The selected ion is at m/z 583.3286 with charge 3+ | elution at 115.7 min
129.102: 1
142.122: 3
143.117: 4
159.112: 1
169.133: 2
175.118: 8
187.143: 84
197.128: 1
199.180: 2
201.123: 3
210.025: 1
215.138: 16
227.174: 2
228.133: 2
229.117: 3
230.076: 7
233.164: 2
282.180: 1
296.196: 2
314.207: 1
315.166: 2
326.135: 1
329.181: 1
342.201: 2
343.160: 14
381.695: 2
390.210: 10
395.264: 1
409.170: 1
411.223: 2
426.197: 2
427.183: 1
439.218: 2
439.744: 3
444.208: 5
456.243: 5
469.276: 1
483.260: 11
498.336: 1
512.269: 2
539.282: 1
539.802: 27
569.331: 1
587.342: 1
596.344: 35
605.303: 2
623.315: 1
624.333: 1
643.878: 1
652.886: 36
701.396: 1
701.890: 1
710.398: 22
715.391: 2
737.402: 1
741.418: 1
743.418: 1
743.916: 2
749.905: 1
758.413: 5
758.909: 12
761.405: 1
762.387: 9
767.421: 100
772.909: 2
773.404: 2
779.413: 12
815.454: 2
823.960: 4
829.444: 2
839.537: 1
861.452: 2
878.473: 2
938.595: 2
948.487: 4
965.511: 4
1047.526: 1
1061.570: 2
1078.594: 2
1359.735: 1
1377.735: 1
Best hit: TLNDLLLSVPSTYRR (confidence 0.99)
Modified residues: none
Molecular formula: C77H130N22O24
Calculated mass: 1746.9628 Da
Intensity explained: 90%
Bond coverage: 10 of 14
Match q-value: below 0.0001
Protein: phosphoribosylglycinamide formyltransferase 1 (pvdF, Q9I184)
Identified fragments: 175.12 y1; 187.14 a2; 197.13 b2-H2O; 199.18 int LL-CO; 201.12 int LS; 215.14 b2; 227.17 int LL; 228.13 int LN; 229.12 int DL; 230.08 int ND; 296.20 int LLS-H2O; 314.21 int LLS; 329.18 b3; 342.20 int DLL; 343.16 int LND; 381.70 y6-NH3++; 390.21 y6++; 426.20 b4-H2O; 427.18 b4-NH3; 439.74 y7++; 444.21 b4; 456.24 int LNDL; 483.26 y8++; 539.28 b5-H2O; 539.80 y9++; 587.34 y10-H2O++; 596.34 y10++; 605.30 int PSTYR; 643.88 y11-H2O++; 652.89 y11++; 701.40 y12-H2O++; 701.89 y12-NH3++; 710.40 y12++; 758.41 y13-H2O++; 758.91 y13-NH3++; 761.41 y6-H2O; 762.39 y6-NH3; 767.42 y13++; 779.41 y6; 815.45 y14-NH3++; 823.96 y14++; 861.45 y7-NH3; 878.47 y7; 948.49 y8-NH3; 965.51 y8; 1061.57 y9-NH3; 1078.59 y9

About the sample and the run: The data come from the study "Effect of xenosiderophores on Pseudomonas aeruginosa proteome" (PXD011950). Taxonomy: Pseudomonas aeruginosa PAO1. The sample: strain: PAO1; material: cell lysate; medium: iron-starvation medium. The protease used was trypsin. MS used: Q Exactive.